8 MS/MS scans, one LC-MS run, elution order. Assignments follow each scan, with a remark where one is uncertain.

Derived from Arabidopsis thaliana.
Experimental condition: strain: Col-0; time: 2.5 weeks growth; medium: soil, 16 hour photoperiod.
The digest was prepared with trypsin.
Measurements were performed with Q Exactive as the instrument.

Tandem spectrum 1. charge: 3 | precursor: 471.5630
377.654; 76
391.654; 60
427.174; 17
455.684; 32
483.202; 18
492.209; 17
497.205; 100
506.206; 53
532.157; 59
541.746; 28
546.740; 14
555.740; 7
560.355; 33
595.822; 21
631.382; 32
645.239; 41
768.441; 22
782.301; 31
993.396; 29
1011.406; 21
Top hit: GNTYWC(cam)AKERK [very likely]
Annotation:
377.654; 76 [none]
391.654; 60 [none]
427.174; 17 [none]
455.684; 32 [none]
483.202; 18 [none]
492.209; 17 [none]
497.205; 100 [none]
506.206; 53 [none]
532.157; 59 [none]
541.746; 28 [none]
546.740; 14 [b_9-H2O^2+]
555.740; 7 [b_9^2+]
560.355; 33 [y_4]
595.822; 21 [none]
631.382; 32 [y_5]
645.239; 41 [none]
768.441; 22 [none]
782.301; 31 [b_6]
993.396; 29 [none]
1011.406; 21 [none]

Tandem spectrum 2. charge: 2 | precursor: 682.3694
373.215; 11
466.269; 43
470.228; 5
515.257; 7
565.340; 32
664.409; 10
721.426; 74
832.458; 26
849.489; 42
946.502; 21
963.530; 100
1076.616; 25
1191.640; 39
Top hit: ATDLNQGVVYGVK [near certain]
Annotation:
373.215; 11 [none]
466.269; 43 [y_4]
470.228; 5 [none]
515.257; 7 [b_5]
565.340; 32 [y_5]
664.409; 10 [y_6]
721.426; 74 [y_7]
832.458; 26 [y_8-NH3]
849.489; 42 [y_8]
946.502; 21 [y_9-NH3]
963.530; 100 [y_9]
1076.616; 25 [y_10]
1191.640; 39 [y_11]

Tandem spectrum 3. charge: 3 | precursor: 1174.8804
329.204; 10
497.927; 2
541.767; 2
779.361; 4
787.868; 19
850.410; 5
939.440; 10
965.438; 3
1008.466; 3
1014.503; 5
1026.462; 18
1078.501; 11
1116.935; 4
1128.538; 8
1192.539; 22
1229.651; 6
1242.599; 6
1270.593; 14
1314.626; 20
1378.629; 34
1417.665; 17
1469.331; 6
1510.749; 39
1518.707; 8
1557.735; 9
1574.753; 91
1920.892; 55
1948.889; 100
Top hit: YRPASSYNSPFFTTNSGAPVWNNNSSM(ox)TVGPR [very likely]
Annotation:
329.204; 10 [none]
497.927; 2 [none]
541.767; 2 [none]
779.361; 4 [y_14-NH3^2+]
787.868; 19 [y_14^2+]
850.410; 5 [y_8]
939.440; 10 [b_8]
965.438; 3 [none]
1008.466; 3 [b_9-H2O]
1014.503; 5 [y_10-CH4SO]
1026.462; 18 [b_9]
1078.501; 11 [y_10]
1116.935; 4 [none]
1128.538; 8 [y_11-CH4SO]
1192.539; 22 [y_11]
1229.651; 6 [none]
1242.599; 6 [a_11]
1270.593; 14 [b_11]
1314.626; 20 [y_12-CH4SO]
1378.629; 34 [y_12]
1417.665; 17 [b_12]
1469.331; 6 [none]
1510.749; 39 [y_14-CH4SO]
1518.707; 8 [b_13]
1557.735; 9 [y_14-NH3]
1574.753; 91 [y_14]
1920.892; 55 [a_18]
1948.889; 100 [b_18]

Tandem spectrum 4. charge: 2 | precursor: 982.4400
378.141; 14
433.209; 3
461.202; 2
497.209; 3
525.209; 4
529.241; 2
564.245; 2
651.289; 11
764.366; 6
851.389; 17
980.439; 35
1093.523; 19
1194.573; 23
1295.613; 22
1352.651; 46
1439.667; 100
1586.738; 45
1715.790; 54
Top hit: TM(ox)EFSGTTIESLSMEER [near certain]
Annotation:
378.141; 14 [none]
433.209; 3 [y_3]
461.202; 2 [b_4-CH4SO]
497.209; 3 [a_4]
525.209; 4 [b_4]
529.241; 2 [none]
564.245; 2 [y_4]
651.289; 11 [y_5]
764.366; 6 [y_6]
851.389; 17 [y_7]
980.439; 35 [y_8]
1093.523; 19 [y_9]
1194.573; 23 [y_10]
1295.613; 22 [y_11]
1352.651; 46 [y_12]
1439.667; 100 [y_13]
1586.738; 45 [y_14]
1715.790; 54 [y_15]

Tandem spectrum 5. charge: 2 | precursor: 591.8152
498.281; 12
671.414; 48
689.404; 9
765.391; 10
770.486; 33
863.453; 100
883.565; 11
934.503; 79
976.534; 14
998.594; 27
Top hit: TFASSVSGIWK [very likely]
Annotation:
498.281; 12 [none]
671.414; 48 [none]
689.404; 9 [y_6]
765.391; 10 [none]
770.486; 33 [none]
863.453; 100 [y_8]
883.565; 11 [none]
934.503; 79 [y_9]
976.534; 14 [none]
998.594; 27 [none]

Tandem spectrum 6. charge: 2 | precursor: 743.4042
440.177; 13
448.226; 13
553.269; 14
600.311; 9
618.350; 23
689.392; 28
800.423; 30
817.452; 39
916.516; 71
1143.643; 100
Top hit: DNLGGLVQAGIETAK [very likely]
Annotation:
440.177; 13 [b_5-NH3]
448.226; 13 [none]
553.269; 14 [b_6-NH3]
600.311; 9 [none]
618.350; 23 [y_6]
689.392; 28 [y_7]
800.423; 30 [y_8-NH3]
817.452; 39 [y_8]
916.516; 71 [y_9]
1143.643; 100 [y_12]

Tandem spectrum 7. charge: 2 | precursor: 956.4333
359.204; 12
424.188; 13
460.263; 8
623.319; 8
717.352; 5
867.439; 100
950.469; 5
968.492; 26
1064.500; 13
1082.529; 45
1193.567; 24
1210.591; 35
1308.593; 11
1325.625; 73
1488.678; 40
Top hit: FEFYDQNTPFYTSPR [near certain]
Annotation:
359.204; 12 [y_3]
424.188; 13 [b_3]
460.263; 8 [none]
623.319; 8 [y_5]
717.352; 5 [none]
867.439; 100 [y_7]
950.469; 5 [y_8-H2O]
968.492; 26 [y_8]
1064.500; 13 [none]
1082.529; 45 [y_9]
1193.567; 24 [y_10-NH3]
1210.591; 35 [y_10]
1308.593; 11 [y_11-NH3]
1325.625; 73 [y_11]
1488.678; 40 [y_12]

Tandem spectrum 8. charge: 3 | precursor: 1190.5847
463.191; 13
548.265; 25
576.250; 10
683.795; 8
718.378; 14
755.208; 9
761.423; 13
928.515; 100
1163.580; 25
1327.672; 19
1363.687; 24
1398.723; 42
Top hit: DTVM(ox)LGADYYETEAEVAALLAEGNVPIGIGENTK [toss-up]
Annotation:
463.191; 13 [b_4]
548.265; 25 [y_5]
576.250; 10 [none]
683.795; 8 [none]
718.378; 14 [y_7]
755.208; 9 [none]
761.423; 13 [none]
928.515; 100 [y_9]
1163.580; 25 [none]
1327.672; 19 [y_13]
1363.687; 24 [none]
1398.723; 42 [y_14]